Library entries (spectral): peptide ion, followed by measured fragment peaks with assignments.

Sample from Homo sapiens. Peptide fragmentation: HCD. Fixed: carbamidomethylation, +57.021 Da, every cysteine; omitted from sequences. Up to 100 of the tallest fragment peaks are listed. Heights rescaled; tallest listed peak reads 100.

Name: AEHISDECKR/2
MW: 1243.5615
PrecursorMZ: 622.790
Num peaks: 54
102.055 1 immonium E
107.063 1
110.072 40 immonium H
112.087 1 immonium R-NH3
137.117 2
138.067 2
145.097 1
156.078 2
173.092 11 a2
175.119 17 y1
201.087 6 b2
222.175 1
223.156 15 internal HI-CO
226.012 1
227.933 1
251.150 12 internal HI
257.122 1
267.108 5 internal EH
279.195 4
295.103 3
297.192 1
303.211 1 y2
320.135 13 b3-H2O
338.146 80 b3
338.918 1
392.281 6
423.235 8 a4
451.229 19 b4
454.220 3 y7++
463.245 6 y3
504.408 1
513.745 5 y8-H2O++
522.748 74 y8++
538.263 2 b5
578.265 3 y9-H2O++
578.766 5
583.776 2
587.271 9 y9++
592.285 17 y4
602.298 1
604.775 3
605.276 8
613.783 8 precursor-H2O++
653.292 6 b6
707.313 13 y5
776.329 2 y6-H2O
777.324 2 y6-NH3
782.326 2 b7
794.346 100 y6
907.428 57 y7
909.426 7
1044.475 8 y8
1045.492 2
1070.450 2 b9
Estimated probability: 99%

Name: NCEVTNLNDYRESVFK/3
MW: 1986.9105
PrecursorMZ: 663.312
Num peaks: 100
101.072 10
102.055 17 immonium E
110.072 22
115.050 6
115.087 12
120.081 45 immonium F
129.102 52 y1-H2O
130.086 16 y1-NH3
132.077 63
133.043 11 immonium C(cam)
136.076 35 immonium Y
143.082 16
147.113 28 y1
159.091 6
159.112 6
167.045 5
171.077 4
183.150 5
184.071 11
199.071 5
200.139 5
201.124 20
216.098 17
223.155 27
226.119 5
229.118 6
230.060 6
247.086 17 a2
251.150 28
258.055 15 b2-NH3
262.085 4
275.081 68 b2
276.171 5 y2-H2O
279.061 9
290.081 15
294.181 34 y2
296.088 12
313.113 16
315.167 5 internal VTN
328.060 18
345.140 6
380.192 5
387.097 6 b3-NH3
389.148 5 internal CEV
398.722 6
403.751 5
404.123 32 b3
412.248 15
414.240 6
464.747 23 y7++
579.282 10 y9++
602.273 5
618.283 13
636.324 19
649.362 5
652.295 5
657.338 14
658.001 14
661.261 5
692.849 30 y11++
693.842 12
731.362 10
734.363 5 y12-H2O++
734.853 14 y12-NH3++
736.389 5
743.370 85 y12++
743.871 89 y12++ isotope
784.383 5
792.904 70 y13++
793.406 100 y13++ isotope
815.913 12
823.497 20
825.424 5
827.480 20
831.406 5
833.428 5
835.450 15
840.405 5
848.919 15 y14-NH3++
849.408 5
857.427 53 y14++
860.403 14
879.936 6
911.433 5
912.928 6
928.492 19 y7
942.429 10
942.930 16
948.498 10
987.557 5
989.445 11
1073.553 5
1074.556 12
1077.548 38
1136.519 15
1157.548 16 y9
1190.613 5
1192.542 6
1385.673 4
1420.657 6
Estimated probability: 99%

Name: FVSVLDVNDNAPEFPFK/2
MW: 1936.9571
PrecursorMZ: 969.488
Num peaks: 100
120.081 92 immonium F
129.102 14 y1-H2O
130.086 12 y1-NH3
133.043 10
136.075 7
138.055 7
147.113 25 y1
159.113 32 internal VS-CO
169.097 3 internal AP
171.112 7
175.119 6
185.163 5 internal VL-CO
187.108 42 internal VS
199.108 11 internal PE-CO
204.086 5
212.103 8
213.159 6 internal VL
217.133 14 internal FP-CO
219.149 75 a2
227.102 12 internal PE
229.117 9 internal LD
244.165 6
245.128 17 internal FP
247.144 69 b2
260.196 6
261.158 9
268.165 11 internal VSV-H2O
282.181 6 internal SVL-H2O
284.122 3
286.176 6 internal VSV
294.180 18 y2
295.142 6
300.191 15 internal SVL
304.042 10
312.100 9
316.165 82 b3-H2O
317.126 7
323.207 9
328.187 9 internal VLD
334.176 48 b3
344.122 8 internal NDN
373.222 6 y3-H2O
374.171 15 internal PEF
387.239 18
391.233 100 y3
397.210 10
401.145 8
403.113 9
405.246 10 a4
412.179 3 internal NAPE
415.156 8 internal NDNA
415.229 40 b4-H2O
429.248 12
433.244 8 b4
435.131 7
446.167 3
447.259 8
496.273 8
514.291 5
518.335 5
530.259 7
538.302 46 y4
551.266 5
566.366 14
612.226 3
629.250 9
640.409 5
643.341 6 b6-H2O
660.381 3
661.352 8 b6
684.465 11
734.420 5
764.397 97 y6
771.503 17
773.480 5
816.418 6
835.435 21 y7
836.427 4
839.491 13
870.565 6
872.531 4
934.563 6
949.477 24 y8
998.622 5
999.624 5
1064.503 15 y9
1100.529 37
1101.108 7
1101.522 41
1127.661 5
1161.528 8 y10-NH3
1178.549 45 y10
1277.618 21 y11
1309.690 5
1310.711 6
1375.619 5 y12-NH3
1392.642 43 y12
1433.732 6
1505.722 30 y13
1691.843 10
Estimated probability: 99%

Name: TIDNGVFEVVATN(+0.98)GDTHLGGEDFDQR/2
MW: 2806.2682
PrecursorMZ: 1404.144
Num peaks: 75
213.085 2
215.137 3 b2
226.478 2
241.468 3
277.118 5 internal FE
285.573 2
303.177 100 y2
319.383 3
334.296 3
376.184 4 internal VFE
386.161 4
418.206 3 y3
483.223 3 b5-H2O
501.226 11 b5
517.216 3
537.274 3
554.297 4
555.280 13
565.272 31 y4
572.305 6
582.286 15 b6-H2O
583.278 12 b6-NH3
629.292 4
667.125 3
680.294 14 y5
712.333 4
725.347 4
729.361 3 b7-H2O
807.365 5
841.371 7
859.387 5 b8-NH3
866.368 6 y7
876.406 6 b8
917.404 4
923.383 45 y8
931.448 4
940.428 4
941.437 4
957.472 14 b9-H2O
958.456 5 b9-NH3
966.422 5 y18++
975.481 13 b9
1036.465 28 y9
1056.541 7 b10-H2O
1057.528 11 b10-NH3
1173.535 12 y10
1217.056 4
1240.056 5
1274.569 29 y11
1275.553 23
1297.079 4 y24++
1297.580 11 y24++ isotope
1301.123 5
1301.601 4
1339.598 5
1341.651 16
1343.636 4 b13-H2O
1354.628 5
1382.639 10
1389.589 11 y12
1395.629 19 precursor-NH3++
1446.612 66 y13
1467.641 5
1561.642 43 y14
1662.694 35 y15
1664.719 5
1733.732 51 y16
1771.812 6 b17
1832.790 34 y17
1884.848 5
1885.914 12
1905.830 5
1931.862 11 y18
2207.980 11 y20
2505.076 12 b24
Estimated probability: 99%